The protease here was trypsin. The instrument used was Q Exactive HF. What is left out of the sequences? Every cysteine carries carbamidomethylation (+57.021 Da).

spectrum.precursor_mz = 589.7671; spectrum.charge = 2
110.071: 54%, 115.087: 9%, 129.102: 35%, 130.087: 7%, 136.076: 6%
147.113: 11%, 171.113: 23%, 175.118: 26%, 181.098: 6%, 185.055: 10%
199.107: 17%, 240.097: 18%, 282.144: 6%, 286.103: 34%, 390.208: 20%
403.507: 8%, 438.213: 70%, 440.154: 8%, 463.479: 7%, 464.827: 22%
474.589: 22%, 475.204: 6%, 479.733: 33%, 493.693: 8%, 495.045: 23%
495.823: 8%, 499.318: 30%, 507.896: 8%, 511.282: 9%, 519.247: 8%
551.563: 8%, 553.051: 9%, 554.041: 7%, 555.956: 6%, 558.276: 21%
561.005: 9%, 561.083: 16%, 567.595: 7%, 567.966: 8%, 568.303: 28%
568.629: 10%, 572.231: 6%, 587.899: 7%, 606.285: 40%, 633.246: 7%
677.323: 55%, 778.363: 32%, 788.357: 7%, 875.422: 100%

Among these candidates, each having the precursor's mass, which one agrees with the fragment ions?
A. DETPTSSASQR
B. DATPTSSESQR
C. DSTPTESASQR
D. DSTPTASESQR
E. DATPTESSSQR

Best fit: D
In terms of matched b and y ions, the counts are 2 for A, 4 for B, 6 for C, 8 for D and 2 for E.

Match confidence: 99%
Annotation: 171.113 = int TP-CO, 175.118 = y1, 181.098 = int TP-H2O, 185.055 = b2-H2O, 199.107 = int TP, 286.103 = b3-H2O, 390.208 = y3, 438.213 = y8^2, 479.733 = y9-H2O^2, 519.247 = y4, 606.285 = y5, 677.323 = y6, 778.363 = y7, 875.422 = y8